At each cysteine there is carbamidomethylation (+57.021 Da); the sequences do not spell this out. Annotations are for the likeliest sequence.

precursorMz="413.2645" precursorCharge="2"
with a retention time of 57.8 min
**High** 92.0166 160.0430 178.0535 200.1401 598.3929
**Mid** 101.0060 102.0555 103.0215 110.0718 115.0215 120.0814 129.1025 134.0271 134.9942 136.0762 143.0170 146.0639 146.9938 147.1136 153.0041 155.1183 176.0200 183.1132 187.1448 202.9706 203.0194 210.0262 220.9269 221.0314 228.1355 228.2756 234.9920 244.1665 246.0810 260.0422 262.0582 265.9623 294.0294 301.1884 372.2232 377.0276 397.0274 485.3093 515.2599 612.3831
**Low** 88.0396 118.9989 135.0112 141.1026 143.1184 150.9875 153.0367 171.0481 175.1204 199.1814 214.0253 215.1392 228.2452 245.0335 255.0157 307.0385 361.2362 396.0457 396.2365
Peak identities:
ion	m/z
y(1)+ +K	147.1136
y(2)+ +P	244.1665
y(3)+ +G	301.1884
y(4)+ +A	372.2232
y(5)+ +L	485.3093
y(6)+ +L	598.3929
b(2)+ +NI	228.1355
y(1)-H2O+	129.1025
a(2)+	200.1401
Ranked matches: {"NILLAGPK": 0.99}
Molecular formula: C38H68N10O10
Monoisotopic mass: 824.5120 Da
Error: +3.0 ppm
Explained intensity: 20%
Precursor neutral mass: 824.514 Da
Stretches of unproven order: N1-I2

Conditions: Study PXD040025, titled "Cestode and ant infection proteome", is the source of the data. organism=Temnothorax nylanderi. Enzyme: trypsin. The instrument was Q Exactive HF, and the fragmentation method was HCD.